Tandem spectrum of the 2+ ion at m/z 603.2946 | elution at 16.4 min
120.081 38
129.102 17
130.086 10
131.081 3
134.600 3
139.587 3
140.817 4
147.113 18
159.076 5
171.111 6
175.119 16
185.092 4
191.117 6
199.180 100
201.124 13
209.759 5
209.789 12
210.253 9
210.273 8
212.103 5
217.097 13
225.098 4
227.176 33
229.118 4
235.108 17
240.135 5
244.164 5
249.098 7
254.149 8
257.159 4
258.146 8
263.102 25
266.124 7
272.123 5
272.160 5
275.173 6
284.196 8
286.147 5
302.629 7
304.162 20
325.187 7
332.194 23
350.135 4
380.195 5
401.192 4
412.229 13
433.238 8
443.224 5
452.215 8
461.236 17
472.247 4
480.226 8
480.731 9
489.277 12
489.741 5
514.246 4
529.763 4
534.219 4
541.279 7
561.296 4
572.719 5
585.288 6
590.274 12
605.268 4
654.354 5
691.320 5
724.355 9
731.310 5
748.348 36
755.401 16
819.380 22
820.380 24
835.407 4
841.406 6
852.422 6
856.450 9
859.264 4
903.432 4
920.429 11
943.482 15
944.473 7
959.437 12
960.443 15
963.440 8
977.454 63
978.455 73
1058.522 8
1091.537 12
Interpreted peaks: 120.081 (F immonium), 129.102 (y1-18), 130.086 (y1-17), 147.113 (y1), 235.108 (a2), 257.159 (y2-18), 258.146 (y2-17), 263.102 (b2), 275.173 (y2), 350.135 (b3), 412.229 (y3), 472.247 (y8^2), 529.763 (y9^2), 534.219 (b5-18), 541.279 (y4), 654.354 (y5), 755.401 (y6), 856.450 (y7), 943.482 (y8), 1058.522 (y9)
Suggested sequence: FDSTTLEHQK
Estimated probability: 0.99
Mods: none; Chemical formula: C52H80N14O19; Monoisotopic mass: 1204.5724 Da; Mass error: +1.8 ppm; Matched intensity: 22%; Bond coverage: 9 of 9; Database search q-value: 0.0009; Protein match: Eukaryotic translation initiation factor 3 subunit I (EIF3I, Q13347); Organism: Homo sapiens; Observed mass: 1204.575 Da; Termini: one end was not made by the enzyme; Stretches of unproven order: none

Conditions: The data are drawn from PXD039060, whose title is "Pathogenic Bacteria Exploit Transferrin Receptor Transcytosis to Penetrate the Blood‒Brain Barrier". The sample was obtained from Homo sapiens. The study asks how meningitis-causing bacteria (NMEC, GBS and SPN) cross the blood-brain barrier, testing whether bacteria-containing vesicles fuse with transferrin receptor vesicles to allow transcytosis in human brain microvascular endothelial cells. Bacteria-containing vesicles were isolated magnetically from infected cells for proteomic analysis. Proteolysis was carried out with trypsin. The instrument in this experiment was Q Exactive HF; ions were fragmented by HCD.